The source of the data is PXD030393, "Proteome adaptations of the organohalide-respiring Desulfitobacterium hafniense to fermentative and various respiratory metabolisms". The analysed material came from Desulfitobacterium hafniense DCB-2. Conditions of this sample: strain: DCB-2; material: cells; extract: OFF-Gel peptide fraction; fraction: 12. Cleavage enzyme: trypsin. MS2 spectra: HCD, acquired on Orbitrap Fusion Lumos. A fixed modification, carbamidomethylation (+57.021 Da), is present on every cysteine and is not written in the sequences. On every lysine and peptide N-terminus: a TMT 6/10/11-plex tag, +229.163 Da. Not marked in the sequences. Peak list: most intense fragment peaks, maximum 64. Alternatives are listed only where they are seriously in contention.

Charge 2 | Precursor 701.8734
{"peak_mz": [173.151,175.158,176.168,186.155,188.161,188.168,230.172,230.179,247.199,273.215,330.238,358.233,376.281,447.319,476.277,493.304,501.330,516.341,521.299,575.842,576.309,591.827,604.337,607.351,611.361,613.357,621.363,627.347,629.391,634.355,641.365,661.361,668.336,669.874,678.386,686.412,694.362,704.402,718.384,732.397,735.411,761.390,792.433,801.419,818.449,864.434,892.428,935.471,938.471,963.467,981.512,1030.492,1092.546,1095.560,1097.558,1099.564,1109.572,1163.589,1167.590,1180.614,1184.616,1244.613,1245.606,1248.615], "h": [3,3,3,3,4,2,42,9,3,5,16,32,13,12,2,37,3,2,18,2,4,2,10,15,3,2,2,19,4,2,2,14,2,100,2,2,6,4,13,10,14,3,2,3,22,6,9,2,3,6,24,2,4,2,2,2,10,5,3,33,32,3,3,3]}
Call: QYM[+15.9949]QCAK (high, 99%)
Formula: C54[13C]8H101N13[15N]2O17S2 | Intensity explained: 63% | Bond coverage: 6 of 6 | From protein: Orotate phosphoribosyltransferase (pyrE, B8FT06) | Position in protein: 38-44 | Observed mass: 1401.732 Da | Residues the ladder does not order: none
Explained peaks: 230.172 [cleaved tag] | 330.238 [a1] | 358.233 [b1] | 376.281 [y1] | 447.319 [y2] | 493.304 [a2] | 521.299 [b2] | 604.337 [b3-CH4SO] | 607.351 [y3] | 668.336 [b3] | 669.874 [precursor-CH4SO++] | 718.384 [y4-NH3] | 732.397 [b4-CH4SO] | 735.411 [y4] | 818.449 [y5-CH4SO] | 892.428 [b5-CH4SO] | 963.467 [b6-CH4SO] | 981.512 [y6-CH4SO]